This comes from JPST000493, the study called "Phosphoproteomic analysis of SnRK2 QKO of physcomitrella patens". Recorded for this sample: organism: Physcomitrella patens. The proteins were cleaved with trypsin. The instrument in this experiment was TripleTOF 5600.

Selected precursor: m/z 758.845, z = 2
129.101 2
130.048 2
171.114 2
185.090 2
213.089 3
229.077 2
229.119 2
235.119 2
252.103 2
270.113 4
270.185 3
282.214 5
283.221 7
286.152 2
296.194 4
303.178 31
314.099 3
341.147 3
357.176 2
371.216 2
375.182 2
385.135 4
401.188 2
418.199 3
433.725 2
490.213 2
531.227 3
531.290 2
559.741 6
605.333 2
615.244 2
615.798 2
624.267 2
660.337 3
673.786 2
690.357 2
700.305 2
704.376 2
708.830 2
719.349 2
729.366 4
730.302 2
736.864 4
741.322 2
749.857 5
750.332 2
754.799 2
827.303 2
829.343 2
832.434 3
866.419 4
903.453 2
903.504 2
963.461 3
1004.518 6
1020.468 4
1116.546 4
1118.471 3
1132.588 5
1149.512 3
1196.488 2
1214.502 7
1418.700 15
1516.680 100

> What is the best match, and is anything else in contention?
GLVEGPHS(+79.97)EIDQR (prob. 0.99)

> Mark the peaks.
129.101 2 n/a
130.048 2 n/a
171.114 2 b2
185.090 2 n/a
213.089 3 n/a
229.077 2 n/a
229.119 2 n/a
235.119 2 n/a
252.103 2 n/a
270.113 4 n/a
270.185 3 b3
282.214 5 n/a
283.221 7 n/a
286.152 2 y2-17
296.194 4 n/a
303.178 31 y2
314.099 3 n/a
341.147 3 n/a
357.176 2 int IDQ
371.216 2 n/a
375.182 2 n/a
385.135 4 n/a
401.188 2 n/a
418.199 3 y3
433.725 2 n/a
490.213 2 n/a
531.227 3 y8^2+
531.290 2 y4
559.741 6 y9^2+
605.333 2 n/a
615.244 2 y10-18^2+
615.798 2 n/a
624.267 2 y10^2+
660.337 3 y5
673.786 2 y11^2+
690.357 2 b7
700.305 2 n/a
704.376 2 n/a
708.830 2 n/a
719.349 2 n/a
729.366 4 y6-98
730.302 2 n/a
736.864 4 n/a
741.322 2 n/a
749.857 5 n/a
750.332 2 prec-17^2+
754.799 2 n/a
827.303 2 n/a
829.343 2 n/a
832.434 3 n/a
866.419 4 y7-98
903.453 2 n/a
903.504 2 n/a
963.461 3 y8-98
1004.518 6 n/a
1020.468 4 y9-98
1116.546 4 b11-98
1118.471 3 y9
1132.588 5 n/a
1149.512 3 y10-98
1196.488 2 b11-18
1214.502 7 b11
1418.700 15 n/a
1516.680 100 prec

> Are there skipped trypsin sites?
No missed cleavages.

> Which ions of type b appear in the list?
b2, b3, b7 and b11.